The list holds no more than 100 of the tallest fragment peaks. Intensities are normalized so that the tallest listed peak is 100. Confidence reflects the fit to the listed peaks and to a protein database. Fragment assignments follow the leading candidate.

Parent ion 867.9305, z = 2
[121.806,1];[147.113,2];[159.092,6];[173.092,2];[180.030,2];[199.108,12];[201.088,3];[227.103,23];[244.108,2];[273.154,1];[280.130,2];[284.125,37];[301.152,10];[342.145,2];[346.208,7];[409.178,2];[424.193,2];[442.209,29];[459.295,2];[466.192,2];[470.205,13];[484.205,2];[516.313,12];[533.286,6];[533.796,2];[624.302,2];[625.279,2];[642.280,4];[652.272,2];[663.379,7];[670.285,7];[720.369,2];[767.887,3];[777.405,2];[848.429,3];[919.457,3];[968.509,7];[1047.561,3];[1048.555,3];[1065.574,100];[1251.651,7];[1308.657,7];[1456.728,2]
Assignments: 147.113 y1, 346.208 y4, 459.295 y5, 516.313 y6, 663.379 y7, 968.509 y10, 1065.574 y11, 533.286 y11(2+), 1251.651 y12, 1308.657 y13, 767.887 y15(2+), 201.088 b2, 484.205 b5, 670.285 b6, 1047.561 y11-18, 1048.555 y11-17, 280.130 b3-18, 409.178 b4-18, 466.192 b5-18, 652.272 b6-18, 173.092 a2, 199.108 int PT, 227.103 int PE, 244.108 int GW, 284.125 int PEG, 442.209 int GWPT, 470.205 int PEGW, 159.092 W immonium
Top hit: EAPEGWPTGFFGLGAAK 99%
Calculated mass: 1733.8413 Da | Matched intensity: 88% | Cleavages seen: 10 of 16 | Species: Brucella abortus | Neutral mass: 1733.846 Da | Residues whose order the peaks leave open: E1-A2, P3-E4, T8-F10, G14-A16

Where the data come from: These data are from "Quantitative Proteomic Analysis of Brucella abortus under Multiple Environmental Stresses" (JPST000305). Species sampled: Brucella abortus. The sample: strain: 104-M; material: cells. Enzyme: trypsin. MS/MS acquired on Q Exactive.